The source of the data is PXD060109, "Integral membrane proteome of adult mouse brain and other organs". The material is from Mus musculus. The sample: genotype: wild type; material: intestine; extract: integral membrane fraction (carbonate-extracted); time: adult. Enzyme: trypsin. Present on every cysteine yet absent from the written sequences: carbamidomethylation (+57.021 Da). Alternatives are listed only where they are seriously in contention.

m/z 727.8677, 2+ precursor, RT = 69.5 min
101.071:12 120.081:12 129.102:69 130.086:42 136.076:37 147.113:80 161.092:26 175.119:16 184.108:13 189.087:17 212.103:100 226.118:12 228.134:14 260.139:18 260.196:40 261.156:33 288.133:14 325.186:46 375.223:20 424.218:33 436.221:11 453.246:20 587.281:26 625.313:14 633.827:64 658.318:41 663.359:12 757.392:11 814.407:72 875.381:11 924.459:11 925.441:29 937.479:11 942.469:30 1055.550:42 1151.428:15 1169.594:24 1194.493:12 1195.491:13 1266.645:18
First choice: TSPNLQGVAYYNK, high, 99%
Calculated monoisotopic mass: 1453.7201 Da; Error: +0.5 ppm; Bonds covered: 11 of 12; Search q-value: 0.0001; Order taken from the database: T1-S2
Marked peaks: immonium Q = 101.071 | y1-H2O = 129.102 | y1-NH3 = 130.086 | immonium Y = 136.076 | y1 = 147.113 | a2 = 161.092 | internal-PN-CO = 184.108 | b2 = 189.087 | internal-PN = 212.103 | internal-NL = 228.134 | y2 = 261.156 | internal-PNL = 325.186 | y3 = 424.218 | internal-PNLQ = 453.246 | y4 = 587.281 | y11-NH3 2+ = 625.313 | y11 2+ = 633.827 | y5 = 658.318 | y6 = 757.392 | y7 = 814.407 | y8-NH3 = 925.441 | y8 = 942.469 | y9 = 1055.550 | y10 = 1169.594 | y11 = 1266.645